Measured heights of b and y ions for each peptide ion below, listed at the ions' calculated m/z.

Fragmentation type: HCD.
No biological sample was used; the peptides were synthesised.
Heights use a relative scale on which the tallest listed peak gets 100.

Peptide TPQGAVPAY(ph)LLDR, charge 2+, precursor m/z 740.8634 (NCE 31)
175.119,11(y1) 199.108,5(b2) 290.146,2(y2) 327.166,3(b3) 384.188,4(b4) 403.230,1(y3) 455.225,14(b5) 464.220,10(y7^2+)
516.314,2(y4) 554.293,13(b6) 641.813,2(y11^2+) 690.340,14(y12^2+) 759.344,2(y5) 830.381,2(y6) 927.434,100(y7) 1026.502,20(y8)
1097.539,6(y9) 1154.561,24(y10)

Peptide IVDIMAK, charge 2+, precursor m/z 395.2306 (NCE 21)
147.113,2(y1) 213.160,24(b2) 218.150,4(y2) 328.187,4(b3) 349.190,5(y3) 462.274,6(y4) 577.301,100(y5) 676.370,45(y6)

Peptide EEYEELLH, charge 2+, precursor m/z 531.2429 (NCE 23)
156.077,49(y1) 259.092,67(b2) 269.161,41(y2) 382.245,61(y3) 402.200,44(y6^2+) 422.156,15(b3) 511.287,100(y4) 640.330,70(y5)
803.393,43(y6)

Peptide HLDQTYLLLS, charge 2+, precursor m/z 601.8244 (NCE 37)
106.050,3(y1) 110.071,14(imm H) 219.134,25(y2) 251.150,26(b2) 298.145,4(b5^2+) 366.177,11(b3) 379.677,2(b6^2+) 436.219,1(b7^2+)
494.236,16(b4) 595.283,53(b5) 758.347,100(b6) 871.431,98(b7) 984.515,25(b8)